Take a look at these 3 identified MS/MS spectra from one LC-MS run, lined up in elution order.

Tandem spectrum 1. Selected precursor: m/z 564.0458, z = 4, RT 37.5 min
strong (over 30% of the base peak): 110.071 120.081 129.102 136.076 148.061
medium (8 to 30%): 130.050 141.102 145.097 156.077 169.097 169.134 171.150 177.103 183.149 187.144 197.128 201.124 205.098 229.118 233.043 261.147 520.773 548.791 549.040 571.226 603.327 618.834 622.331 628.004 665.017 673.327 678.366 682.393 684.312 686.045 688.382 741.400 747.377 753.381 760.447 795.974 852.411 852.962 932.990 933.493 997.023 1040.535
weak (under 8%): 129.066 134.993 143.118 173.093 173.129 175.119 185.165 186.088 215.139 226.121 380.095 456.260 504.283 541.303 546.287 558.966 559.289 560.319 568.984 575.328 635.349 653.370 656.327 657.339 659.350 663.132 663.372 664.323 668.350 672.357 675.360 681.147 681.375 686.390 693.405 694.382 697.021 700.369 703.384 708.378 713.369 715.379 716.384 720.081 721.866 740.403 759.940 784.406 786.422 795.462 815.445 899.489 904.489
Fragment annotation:
mz,ion
148.061,y1 +E
261.147,y2 +L
703.384,y13^2+
205.098,b2 +FG
759.940,b14^2+
795.462,b15^2+ +A
852.962,b16^2+ +D
568.984,b16^3+
904.489,b17^2+ +C
603.327,b17^3+
932.990,b18^2+ +G
622.331,b18^3+
997.023,b19^2+ +Q
665.017,b19^3+
130.050,y1-18
177.103,a2
120.081,immonium F
760.447,b14^2+ 13C
933.493,b18^2+ 13C
Peptide call: FGSRNGKTSKKITIADCGQLE - probable
Precursor neutral mass: 2252.154 Da

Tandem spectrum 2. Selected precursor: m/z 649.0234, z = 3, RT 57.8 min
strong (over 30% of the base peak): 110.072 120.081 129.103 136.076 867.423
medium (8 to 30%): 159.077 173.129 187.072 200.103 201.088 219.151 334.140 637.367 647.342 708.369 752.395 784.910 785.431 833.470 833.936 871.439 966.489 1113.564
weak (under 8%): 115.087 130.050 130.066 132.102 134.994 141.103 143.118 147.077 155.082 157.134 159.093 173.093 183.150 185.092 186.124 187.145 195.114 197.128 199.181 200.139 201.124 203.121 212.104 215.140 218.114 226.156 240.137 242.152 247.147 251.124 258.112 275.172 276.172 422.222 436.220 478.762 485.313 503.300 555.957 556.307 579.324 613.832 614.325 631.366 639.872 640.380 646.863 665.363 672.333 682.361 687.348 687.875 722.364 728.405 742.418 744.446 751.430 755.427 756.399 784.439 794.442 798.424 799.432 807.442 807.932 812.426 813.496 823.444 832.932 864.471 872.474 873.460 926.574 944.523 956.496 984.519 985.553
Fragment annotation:
mz,ion
218.114,y2 +QA
752.395,y12^2+
873.460,y14^2+ +LE
200.139,b2 +AK
579.324,b5 +LEH
708.369,b6 +E
871.439,b7 +Y
436.220,b7^2+
984.519,b8 +I
687.348,b11^2+ +QNF
807.932,b13^2+ +KI
864.471,b14^2+ +L
200.103,y2-18
201.088,y2-17
944.523,y8-17
966.489,b8-18
799.432,b13-17^2+
503.300,NFKI internal
110.072,immonium H
120.081,immonium F
136.076,immonium Y
Peptide call: AKLEHEYIQNFKILQA - confident
Precursor neutral mass: 1944.048 Da

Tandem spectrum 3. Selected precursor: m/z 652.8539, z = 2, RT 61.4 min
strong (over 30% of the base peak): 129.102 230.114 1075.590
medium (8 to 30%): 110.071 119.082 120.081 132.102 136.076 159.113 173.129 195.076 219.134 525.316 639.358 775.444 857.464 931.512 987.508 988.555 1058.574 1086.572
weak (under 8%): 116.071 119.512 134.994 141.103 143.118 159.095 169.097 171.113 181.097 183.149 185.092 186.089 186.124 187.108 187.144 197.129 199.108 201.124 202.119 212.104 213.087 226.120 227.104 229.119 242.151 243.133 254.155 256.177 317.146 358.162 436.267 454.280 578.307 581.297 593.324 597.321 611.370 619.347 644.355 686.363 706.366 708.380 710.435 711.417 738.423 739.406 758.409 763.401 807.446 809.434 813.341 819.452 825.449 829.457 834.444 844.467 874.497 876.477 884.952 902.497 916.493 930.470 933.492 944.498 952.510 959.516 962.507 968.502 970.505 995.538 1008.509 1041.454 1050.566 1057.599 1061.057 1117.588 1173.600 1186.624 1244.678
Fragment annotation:
mz,ion
132.102,y1 +L
219.134,y2 +S
619.347,y6
775.444,y7 +R
988.555,y10 +GGV
1075.590,y11 +S
230.114,b2 +TQ
317.146,b3 +S
686.363,b7
930.470,b9 +PF
987.508,b10 +G
1086.572,b11 +V
1173.600,b12 +S
201.124,y2-18
758.409,y7-17
1058.574,y11-17
1186.624,y12-17
593.324,y12-18^2+
212.104,b2-18
213.087,b2-17
578.307,b12-18^2+
202.119,a2
159.113,VS-28 internal
169.097,VS-18 internal
187.108,VS internal
256.177,VR internal
120.081,immonium F
Peptide call: TQSGGVRPFGVSL - confident
Precursor neutral mass: 1303.693 Da

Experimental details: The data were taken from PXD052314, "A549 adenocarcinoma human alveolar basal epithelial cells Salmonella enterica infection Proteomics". Organisms in this study: Escherichia coli and Homo sapiens. Recorded for this sample: strain: A549; material: cells. Enzyme: none (no digestion step). Precursors were fragmented using HCD; instrument: Orbitrap Exploris 480.